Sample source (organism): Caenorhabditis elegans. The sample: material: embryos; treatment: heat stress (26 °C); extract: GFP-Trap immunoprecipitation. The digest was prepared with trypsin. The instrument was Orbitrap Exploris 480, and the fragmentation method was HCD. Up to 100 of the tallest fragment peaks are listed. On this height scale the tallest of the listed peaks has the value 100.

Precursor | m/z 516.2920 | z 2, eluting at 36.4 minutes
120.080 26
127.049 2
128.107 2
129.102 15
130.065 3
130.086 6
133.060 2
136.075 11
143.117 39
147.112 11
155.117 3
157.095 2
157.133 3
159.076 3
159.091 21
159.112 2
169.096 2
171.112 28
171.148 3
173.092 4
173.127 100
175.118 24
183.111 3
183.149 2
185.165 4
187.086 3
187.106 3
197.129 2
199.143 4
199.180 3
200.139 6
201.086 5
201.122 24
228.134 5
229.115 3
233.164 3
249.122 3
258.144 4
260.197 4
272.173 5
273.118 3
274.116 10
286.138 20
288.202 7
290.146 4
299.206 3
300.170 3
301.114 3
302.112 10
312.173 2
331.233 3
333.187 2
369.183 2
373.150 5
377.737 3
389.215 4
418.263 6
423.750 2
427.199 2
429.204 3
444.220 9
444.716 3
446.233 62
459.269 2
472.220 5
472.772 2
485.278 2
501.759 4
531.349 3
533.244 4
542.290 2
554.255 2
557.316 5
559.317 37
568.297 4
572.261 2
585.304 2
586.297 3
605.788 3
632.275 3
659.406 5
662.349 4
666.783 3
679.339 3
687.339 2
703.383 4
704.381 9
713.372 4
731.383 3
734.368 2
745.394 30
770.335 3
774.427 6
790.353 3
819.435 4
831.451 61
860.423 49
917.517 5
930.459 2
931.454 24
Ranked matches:
* SLGDQLSALK: 0.99
Chemical formula: C44H78N12O16 | Error: +3.5 ppm | Cleavages seen: 9 of 9 | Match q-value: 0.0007 | Residues the ladder does not order: none
Identified fragments: y(1) +K = 147.112, y(2) +L = 260.197, y(3) +A = 331.233, y(4) +S = 418.263, y(5) +L = 531.349, y(6) +Q = 659.406, y(7) +D = 774.427, y(8) +G = 831.451, y(9) 2+ +L = 472.772, b(2) +SL = 201.122, b(3) +G = 258.144, y(1)-H2O = 129.102, y(1)-NH3 = 130.086, b(2)-H2O = 183.111, a(2) = 173.127, LGD internal = 286.138, GDQ internal = 301.114